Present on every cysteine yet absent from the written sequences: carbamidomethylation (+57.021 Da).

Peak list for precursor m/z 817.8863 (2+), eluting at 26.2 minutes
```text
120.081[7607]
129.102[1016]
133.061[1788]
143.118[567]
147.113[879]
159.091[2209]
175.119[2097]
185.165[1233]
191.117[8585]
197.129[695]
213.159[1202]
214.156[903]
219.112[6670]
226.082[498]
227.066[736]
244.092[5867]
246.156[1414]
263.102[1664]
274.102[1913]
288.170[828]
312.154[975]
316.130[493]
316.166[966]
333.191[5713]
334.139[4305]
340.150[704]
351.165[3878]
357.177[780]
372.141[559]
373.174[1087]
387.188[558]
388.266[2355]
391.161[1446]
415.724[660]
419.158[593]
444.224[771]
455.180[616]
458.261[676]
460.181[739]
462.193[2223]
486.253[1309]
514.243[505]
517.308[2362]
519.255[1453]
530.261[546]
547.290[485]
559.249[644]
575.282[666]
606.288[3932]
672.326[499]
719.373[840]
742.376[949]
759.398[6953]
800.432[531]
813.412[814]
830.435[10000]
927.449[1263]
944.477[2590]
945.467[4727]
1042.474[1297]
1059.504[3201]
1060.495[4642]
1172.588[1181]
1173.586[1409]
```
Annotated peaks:
120.081,imm(F)
175.119,y1+
263.102,b2+
316.130,b3-H2O+
334.139,b3+
391.161,b4+
547.290,a6+
575.282,b6+
1042.474,b10-H2O+
1060.495,b10+
Likeliest peptide: DFAGIANIEEDGEVR
Chance of being right: 85%
Competing matches: DFAGAINIEEDGEVR (5%)
The peaks leave doubt about the order of one residue pair.
Modified residues: none; Formula: C69H107N19O27; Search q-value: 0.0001; Source protein: Uncharacterized protein (CAALFM_C402340WA, Q5AF37); Position in protein: 111-125; Neutral mass: 1633.758 Da; Residues the ladder does not order: D1-F2, I5-A6, N7-E10, D11-V14

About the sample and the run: The study's record names Candida albicans and Proteus mirabilis HI4320. Sample details: strain: HI4320; medium: KBM cell culture medium; treatment: none (unconditioned medium); time: 5 h. Proteins were subjected to digestion with trypsin. Instrument = Q Exactive HF.